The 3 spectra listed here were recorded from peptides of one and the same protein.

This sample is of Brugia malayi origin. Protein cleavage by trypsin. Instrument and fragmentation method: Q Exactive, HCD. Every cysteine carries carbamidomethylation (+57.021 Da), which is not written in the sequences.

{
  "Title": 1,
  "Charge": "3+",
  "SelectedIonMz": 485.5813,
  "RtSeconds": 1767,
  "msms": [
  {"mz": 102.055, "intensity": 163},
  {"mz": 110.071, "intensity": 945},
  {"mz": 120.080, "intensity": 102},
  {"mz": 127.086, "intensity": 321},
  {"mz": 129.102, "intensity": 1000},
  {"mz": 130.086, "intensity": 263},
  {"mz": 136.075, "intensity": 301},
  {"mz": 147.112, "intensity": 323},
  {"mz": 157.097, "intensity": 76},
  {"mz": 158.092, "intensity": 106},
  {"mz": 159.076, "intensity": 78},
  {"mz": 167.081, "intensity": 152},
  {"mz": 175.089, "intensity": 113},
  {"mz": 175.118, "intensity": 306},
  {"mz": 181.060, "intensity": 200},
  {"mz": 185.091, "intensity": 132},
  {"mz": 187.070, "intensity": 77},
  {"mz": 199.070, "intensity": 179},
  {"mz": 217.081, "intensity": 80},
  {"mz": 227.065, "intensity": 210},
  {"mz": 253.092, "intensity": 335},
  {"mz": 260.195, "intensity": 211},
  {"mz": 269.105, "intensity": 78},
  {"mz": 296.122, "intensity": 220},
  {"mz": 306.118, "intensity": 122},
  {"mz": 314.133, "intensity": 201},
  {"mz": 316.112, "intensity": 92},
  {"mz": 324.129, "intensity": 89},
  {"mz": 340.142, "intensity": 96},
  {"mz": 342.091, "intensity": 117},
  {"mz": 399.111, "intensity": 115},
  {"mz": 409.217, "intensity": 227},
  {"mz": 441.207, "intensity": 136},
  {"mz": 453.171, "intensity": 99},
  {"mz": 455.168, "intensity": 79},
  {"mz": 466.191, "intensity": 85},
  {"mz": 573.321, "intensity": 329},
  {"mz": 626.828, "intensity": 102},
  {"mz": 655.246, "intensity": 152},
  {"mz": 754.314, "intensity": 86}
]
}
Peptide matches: {"AMHDAEVKPSEIK": "99%"}
Peak labels: 102.055 [immonium E], 110.071 [immonium H], 129.102 [y1-H2O], 130.086 [y1-NH3], 147.112 [y1], 175.089 [a2], 260.195 [y2], 296.122 [internal PSE-H2O], 314.133 [internal PSE], 316.112 [internal DAE], 324.129 [internal HDA], 340.142 [b3], 453.171 [internal HDAE], 455.168 [b4], 573.321 [y5], 626.828 [y11++], 655.246 [b6], 754.314 [b7]

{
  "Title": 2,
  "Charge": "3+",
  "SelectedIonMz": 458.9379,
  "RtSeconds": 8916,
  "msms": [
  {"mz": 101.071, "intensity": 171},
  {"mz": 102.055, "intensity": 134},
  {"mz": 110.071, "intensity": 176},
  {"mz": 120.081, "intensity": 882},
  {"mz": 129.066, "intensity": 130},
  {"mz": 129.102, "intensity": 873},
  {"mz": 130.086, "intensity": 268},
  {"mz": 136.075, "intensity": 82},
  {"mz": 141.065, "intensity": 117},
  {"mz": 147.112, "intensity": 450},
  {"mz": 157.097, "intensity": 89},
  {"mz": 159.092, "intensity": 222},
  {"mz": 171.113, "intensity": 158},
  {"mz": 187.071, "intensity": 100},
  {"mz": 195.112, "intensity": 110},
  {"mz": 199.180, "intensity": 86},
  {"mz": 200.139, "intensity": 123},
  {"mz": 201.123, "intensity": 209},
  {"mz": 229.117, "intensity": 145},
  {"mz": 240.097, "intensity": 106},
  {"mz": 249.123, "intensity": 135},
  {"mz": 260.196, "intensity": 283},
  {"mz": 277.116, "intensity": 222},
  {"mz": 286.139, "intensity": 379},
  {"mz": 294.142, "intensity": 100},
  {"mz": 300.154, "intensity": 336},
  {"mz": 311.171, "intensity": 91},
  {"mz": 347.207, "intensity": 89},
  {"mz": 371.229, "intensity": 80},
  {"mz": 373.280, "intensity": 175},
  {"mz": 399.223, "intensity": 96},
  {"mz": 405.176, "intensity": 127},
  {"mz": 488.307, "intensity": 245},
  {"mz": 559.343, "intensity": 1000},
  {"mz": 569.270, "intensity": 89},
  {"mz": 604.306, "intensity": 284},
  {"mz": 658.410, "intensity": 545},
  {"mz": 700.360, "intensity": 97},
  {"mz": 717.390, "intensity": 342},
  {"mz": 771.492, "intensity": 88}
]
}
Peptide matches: {"AKFEQLVADLIK": "99%"}
Peak labels: 101.071 [immonium Q], 102.055 [immonium E], 120.081 [immonium F], 129.102 [y1-H2O], 130.086 [y1-NH3], 147.112 [y1], 171.113 [internal VA], 187.071 [internal AD], 200.139 [b2], 201.123 [internal DL-CO], 229.117 [internal DL], 249.123 [internal FE-CO], 260.196 [y2], 277.116 [internal FE], 286.139 [internal VAD], 294.142 [b5-NH3++], 300.154 [internal ADL], 347.207 [b3], 373.280 [y3], 399.223 [internal LVAD], 405.176 [internal FEQ], 488.307 [y4], 559.343 [y5], 604.306 [b5], 658.410 [y6], 700.360 [b6-NH3], 717.390 [b6], 771.492 [y7]

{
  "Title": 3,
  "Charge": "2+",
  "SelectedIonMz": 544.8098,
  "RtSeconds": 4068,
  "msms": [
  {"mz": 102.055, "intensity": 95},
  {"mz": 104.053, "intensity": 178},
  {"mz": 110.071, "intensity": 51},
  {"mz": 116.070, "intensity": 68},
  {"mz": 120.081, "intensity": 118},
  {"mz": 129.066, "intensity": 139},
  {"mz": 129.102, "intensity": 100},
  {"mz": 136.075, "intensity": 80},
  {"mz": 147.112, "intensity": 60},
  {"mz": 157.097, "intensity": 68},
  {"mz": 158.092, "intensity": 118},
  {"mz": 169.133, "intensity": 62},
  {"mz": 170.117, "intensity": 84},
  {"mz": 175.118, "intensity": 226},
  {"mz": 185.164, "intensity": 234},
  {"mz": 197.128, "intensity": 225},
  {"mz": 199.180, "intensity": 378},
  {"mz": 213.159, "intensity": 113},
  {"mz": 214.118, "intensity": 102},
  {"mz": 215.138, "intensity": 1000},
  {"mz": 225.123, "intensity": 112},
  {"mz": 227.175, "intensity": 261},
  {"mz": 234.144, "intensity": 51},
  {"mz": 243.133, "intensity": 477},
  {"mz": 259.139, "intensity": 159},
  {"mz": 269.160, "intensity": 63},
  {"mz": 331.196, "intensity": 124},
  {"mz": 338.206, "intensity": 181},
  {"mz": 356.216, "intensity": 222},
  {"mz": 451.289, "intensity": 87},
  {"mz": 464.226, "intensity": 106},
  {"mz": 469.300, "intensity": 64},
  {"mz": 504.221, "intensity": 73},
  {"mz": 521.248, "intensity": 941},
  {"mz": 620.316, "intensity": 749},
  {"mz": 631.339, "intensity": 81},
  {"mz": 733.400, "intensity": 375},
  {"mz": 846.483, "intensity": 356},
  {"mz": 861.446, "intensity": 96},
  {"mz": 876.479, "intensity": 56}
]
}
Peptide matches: {"EILLVGGMTR": "99%"}
Peak labels: 102.055 [a1], 104.053 [immonium M], 129.102 [internal VG-CO], 157.097 [internal VG], 158.092 [y1-NH3], 175.118 [y1], 185.164 [internal LV-CO], 199.180 [internal IL-CO], 213.159 [internal LV], 214.118 [internal VGG], 215.138 [a2], 225.123 [b2-H2O], 227.175 [internal IL], 243.133 [b2], 259.139 [y2-NH3], 338.206 [b3-H2O], 356.216 [b3], 451.289 [b4-H2O], 464.226 [y4], 469.300 [b4], 504.221 [y5-NH3], 521.248 [y5], 620.316 [y6], 733.400 [y7], 846.483 [y8]

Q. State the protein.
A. Bm13662, isoform a (bma-hsp-6, A0A0H5S7C6).

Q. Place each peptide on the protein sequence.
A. AKFEQLVADLIK (337-348), AMHDAEVKPSEIK (357-369), EILLVGGMTR (370-379).

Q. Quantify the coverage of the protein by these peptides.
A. Of the 669 residues in the protein, the peptides cover 35, or 5%.